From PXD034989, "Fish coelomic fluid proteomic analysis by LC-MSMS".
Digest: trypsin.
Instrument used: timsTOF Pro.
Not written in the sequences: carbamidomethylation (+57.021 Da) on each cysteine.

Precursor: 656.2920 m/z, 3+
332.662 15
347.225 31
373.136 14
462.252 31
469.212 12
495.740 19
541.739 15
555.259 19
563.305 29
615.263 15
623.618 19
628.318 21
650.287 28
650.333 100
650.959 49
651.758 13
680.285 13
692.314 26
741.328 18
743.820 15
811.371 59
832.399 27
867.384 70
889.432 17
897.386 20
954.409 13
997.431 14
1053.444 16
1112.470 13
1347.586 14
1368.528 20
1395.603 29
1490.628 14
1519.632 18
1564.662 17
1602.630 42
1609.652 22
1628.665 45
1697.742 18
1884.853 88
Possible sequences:
  QPIM(ox)SHFGGEGCSTDSIK (90%)
Molecular formula: C81H127N23O30S2
Calculated mass: 1965.8561 Da
Matched intensity: 49%
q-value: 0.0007
From protein: LOW QUALITY PROTEIN: complement factor I (cfi, A0ABM3EF61)
Location: 175-192
Interpreted peaks:
y3	347.23
y4	462.25
b4-NH3	469.21
b10-H2O++	541.74
b5-H2O	555.26
y5	563.31
precursor-H2O+++	650.29
y6	650.33
b6-H2O	692.31
y14++	741.33
y8	867.38
b8-NH3	897.39
b9-NH3	954.41
y10	1053.44
y15-CH4SO	1564.66
b15-H2O	1602.63
y15	1628.67